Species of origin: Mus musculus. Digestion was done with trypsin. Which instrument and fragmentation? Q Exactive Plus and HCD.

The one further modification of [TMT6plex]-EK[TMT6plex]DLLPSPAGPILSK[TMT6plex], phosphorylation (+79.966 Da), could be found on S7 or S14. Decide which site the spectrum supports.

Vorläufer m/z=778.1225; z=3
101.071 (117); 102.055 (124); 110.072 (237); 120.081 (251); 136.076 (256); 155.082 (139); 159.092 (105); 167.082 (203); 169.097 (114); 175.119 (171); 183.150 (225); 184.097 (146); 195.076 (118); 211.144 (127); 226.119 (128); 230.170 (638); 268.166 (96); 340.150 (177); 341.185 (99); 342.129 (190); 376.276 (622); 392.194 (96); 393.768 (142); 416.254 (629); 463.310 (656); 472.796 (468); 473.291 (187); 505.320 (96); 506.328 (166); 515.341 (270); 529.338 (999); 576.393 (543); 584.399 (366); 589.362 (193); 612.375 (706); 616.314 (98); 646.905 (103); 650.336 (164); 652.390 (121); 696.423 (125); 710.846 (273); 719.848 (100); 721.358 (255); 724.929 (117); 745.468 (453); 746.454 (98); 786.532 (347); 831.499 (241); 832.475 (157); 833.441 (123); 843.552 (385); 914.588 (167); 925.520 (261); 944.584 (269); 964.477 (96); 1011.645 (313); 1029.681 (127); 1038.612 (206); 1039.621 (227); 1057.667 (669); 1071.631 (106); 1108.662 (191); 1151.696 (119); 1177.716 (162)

The site is S7: [TMT6plex]-EK[TMT6plex]DLLPS[Phospho]PAGPILSK[TMT6plex]. Putting the modification on S7 matches y2 at 463.310, y3 at 576.393 and y6 at 843.552; putting it on S14 does not.

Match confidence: 0.99
Interpreted peaks:
102.055: E immonium
155.082: internal GP
169.097: internal PA
183.150: internal LP-CO
211.144: internal LP
226.119: internal PAG
230.170: whole tag
268.166: internal GPI
376.276: y1
393.768: y5++
416.254: b3++
463.310: y2
472.796: b4++
473.291: internal K[TMT6plex]D
506.328: y8++
529.338: b5++
576.393: y3
589.362: y10-H3PO4++
612.375: b7-H3PO4++
696.423: b9-H3PO4++
724.929: b10-H3PO4++
745.468: prec-H3PO4+++
786.532: y5
831.499: b3
843.552: y6
914.588: y7
944.584: b4
1011.645: y8
1057.667: b5
1177.716: y10-H3PO4